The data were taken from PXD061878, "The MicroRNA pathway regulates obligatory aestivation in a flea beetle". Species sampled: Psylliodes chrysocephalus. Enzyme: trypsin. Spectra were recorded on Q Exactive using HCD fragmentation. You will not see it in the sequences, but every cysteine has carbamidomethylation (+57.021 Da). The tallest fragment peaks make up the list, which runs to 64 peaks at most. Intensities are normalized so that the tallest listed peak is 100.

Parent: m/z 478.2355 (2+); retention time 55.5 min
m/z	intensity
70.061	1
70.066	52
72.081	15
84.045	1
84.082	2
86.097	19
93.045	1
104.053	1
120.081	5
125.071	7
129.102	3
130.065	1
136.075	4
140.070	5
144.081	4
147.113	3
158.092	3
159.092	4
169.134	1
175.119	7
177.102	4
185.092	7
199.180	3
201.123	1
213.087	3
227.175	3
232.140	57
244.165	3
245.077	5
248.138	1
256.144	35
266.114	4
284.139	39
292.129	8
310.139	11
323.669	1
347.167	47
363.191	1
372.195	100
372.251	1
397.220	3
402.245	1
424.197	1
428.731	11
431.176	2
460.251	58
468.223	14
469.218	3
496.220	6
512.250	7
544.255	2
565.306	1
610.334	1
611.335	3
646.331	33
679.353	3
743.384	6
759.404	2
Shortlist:
* [Gln->pyro-Glu]-QTPWLDGR, 99%
Monoisotopic mass: 954.4559 Da; Explained intensity: 82%; Cleavages seen: 6 of 7; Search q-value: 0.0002; From protein: Peptidyl-prolyl cis-trans isomerase (PSYICH_LOCUS11068, A0A9P0D631); Location: 162-169; Precursor neutral mass: 954.456 Da
Fragment matches: imm P at 70.07, a1 at 84.05, imm L/I at 86.10, y1-NH3 at 158.09, imm W at 159.09, y1 at 175.12, a2 at 185.09, b2 at 213.09, y2 at 232.14, int. PW-CO at 256.14, int. PW at 284.14, b3-H2O at 292.13, b3 at 310.14, y5++ at 323.67, y3 at 347.17, y6-H2O++ at 363.19, y6++ at 372.20, int. PWL at 397.22, y4 at 460.25, a4 at 468.22, b4 at 496.22, int. PWLD at 512.25, y5 at 646.33, y6 at 743.38